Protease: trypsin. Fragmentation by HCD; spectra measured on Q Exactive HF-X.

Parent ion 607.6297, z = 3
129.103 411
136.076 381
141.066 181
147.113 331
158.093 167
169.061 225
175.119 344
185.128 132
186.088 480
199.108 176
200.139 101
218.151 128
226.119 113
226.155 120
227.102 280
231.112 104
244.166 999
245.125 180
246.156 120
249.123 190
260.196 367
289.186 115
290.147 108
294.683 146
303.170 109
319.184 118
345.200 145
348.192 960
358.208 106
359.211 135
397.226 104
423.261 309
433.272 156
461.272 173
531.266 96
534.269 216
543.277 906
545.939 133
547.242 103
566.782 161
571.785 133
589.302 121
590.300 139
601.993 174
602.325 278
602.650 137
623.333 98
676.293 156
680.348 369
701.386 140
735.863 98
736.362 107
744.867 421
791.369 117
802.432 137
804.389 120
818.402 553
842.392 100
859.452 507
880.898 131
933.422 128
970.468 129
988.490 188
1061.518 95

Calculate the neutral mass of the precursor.
Evaluating 3 × (m/z − 1.00728) gives 1819.867 Da.

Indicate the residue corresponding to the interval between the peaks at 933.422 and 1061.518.
The spacing of 128.096 matches lysine (K), whose residue mass is 128.095.

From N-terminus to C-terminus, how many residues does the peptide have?
15 residues.

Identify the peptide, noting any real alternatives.
ANFENLAKEKEQEDR
Probability: 99%

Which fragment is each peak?
- 158.093: a2
- 169.061: b2-NH3
- 175.119: y1
- 186.088: b2
- 290.147: y2
- 531.266: y8^2+
- 545.939: y13^3+
- 547.242: y4
- 566.782: y9^2+
- 623.333: y10^2+
- 676.293: y5
- 680.348: y11^2+
- 735.863: y12-H2O^2+
- 736.362: y12-NH3^2+
- 744.867: y12^2+
- 804.389: y6
- 818.402: y13^2+
- 933.422: y7
- 1061.518: y8
Apparently also in the isolation window: AGPEGTSQEIPK [z=2] - y1 147.113, b3 226.119, y2 244.166, y6 701.386, y7 802.432, y8 859.452, y9 988.490